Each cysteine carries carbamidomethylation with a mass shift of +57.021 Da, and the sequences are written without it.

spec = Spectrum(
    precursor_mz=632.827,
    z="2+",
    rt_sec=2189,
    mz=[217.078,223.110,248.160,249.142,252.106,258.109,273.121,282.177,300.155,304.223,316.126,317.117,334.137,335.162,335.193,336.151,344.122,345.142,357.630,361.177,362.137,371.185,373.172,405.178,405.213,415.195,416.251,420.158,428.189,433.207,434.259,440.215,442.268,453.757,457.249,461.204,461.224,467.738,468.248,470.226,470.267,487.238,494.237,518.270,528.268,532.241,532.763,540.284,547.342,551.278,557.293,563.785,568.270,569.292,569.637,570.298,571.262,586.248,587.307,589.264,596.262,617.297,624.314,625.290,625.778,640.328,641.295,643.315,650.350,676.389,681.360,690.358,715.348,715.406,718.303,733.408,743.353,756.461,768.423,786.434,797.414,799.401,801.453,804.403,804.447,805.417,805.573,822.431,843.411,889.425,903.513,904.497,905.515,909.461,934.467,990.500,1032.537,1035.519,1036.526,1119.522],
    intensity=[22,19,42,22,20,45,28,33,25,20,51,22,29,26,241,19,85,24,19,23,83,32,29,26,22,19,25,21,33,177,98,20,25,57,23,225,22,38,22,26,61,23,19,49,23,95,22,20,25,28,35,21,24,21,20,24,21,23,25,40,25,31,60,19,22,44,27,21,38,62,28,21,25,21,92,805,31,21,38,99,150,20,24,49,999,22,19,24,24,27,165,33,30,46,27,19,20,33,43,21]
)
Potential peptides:
- (pyro)-ESYVAGEIVSTK (75%)
- something else (25%)
Measured neutral mass: 1263.639 Da
Labelled peaks:
248.160 → y2 +TK
335.193 → y3 +S
434.259 → y4 +V
547.342 → y5 +I
676.389 → y6 +E
733.408 → y7 +G
804.447 → y8 +A
903.513 → y9 +V
362.137 → b3 +(pyro)-ESY
461.204 → b4 +V
532.241 → b5 +A
589.264 → b6 +G
718.303 → b7 +E
416.251 → y4-H2O
715.406 → y7-H2O
786.434 → y8-H2O
344.122 → b3-H2O
571.262 → b6-H2O
334.137 → a3
433.207 → a4
624.314 → prec-NH3++
258.109 → int(AGE)
300.155 → int(GEI)

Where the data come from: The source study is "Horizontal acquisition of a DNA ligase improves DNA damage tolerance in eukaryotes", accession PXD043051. Sampled organism(s): Adineta vaga. The sample: material: whole animal soluble protein extract. Enzyme used for proteolysis: trypsin. Acquisition instrument: timsTOF Pro.